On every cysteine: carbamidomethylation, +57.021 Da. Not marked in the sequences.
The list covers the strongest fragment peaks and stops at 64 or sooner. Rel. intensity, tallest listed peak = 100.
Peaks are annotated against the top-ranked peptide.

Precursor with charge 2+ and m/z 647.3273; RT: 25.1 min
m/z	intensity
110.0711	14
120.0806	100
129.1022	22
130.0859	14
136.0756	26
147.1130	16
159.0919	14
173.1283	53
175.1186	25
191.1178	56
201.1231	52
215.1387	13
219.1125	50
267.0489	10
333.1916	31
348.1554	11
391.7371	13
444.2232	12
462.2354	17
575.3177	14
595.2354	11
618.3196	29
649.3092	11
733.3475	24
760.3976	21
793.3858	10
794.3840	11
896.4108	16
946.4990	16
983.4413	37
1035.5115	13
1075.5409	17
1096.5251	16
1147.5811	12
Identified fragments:
  147.1130 y1 +K
  333.1916 y2 +W
  462.2354 y3 +E
  575.3177 y4 +I
  760.3976 y6 +NA
  946.4990 y8 +SV
  1075.5409 y9 +E
  219.1125 b2 +FA
  348.1554 b3 +E
  129.1022 y1-H2O
  130.0859 y1-NH3
  444.2232 y3-H2O
  191.1178 a2
  120.0806 imm. F
  159.0919 imm. W
Ranking:
1) FAESVNAIEWK	0.99
PTMs: none
Error: -0.0 ppm
Bonds covered: 7 of 10
Neutral mass: 1292.640 Da

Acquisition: Experimental condition: material: biological traces on historical clothing; extract: SDS-PAGE single band, trypsin digest. Protease for the digest: trypsin. Which instrument? Orbitrap Astral.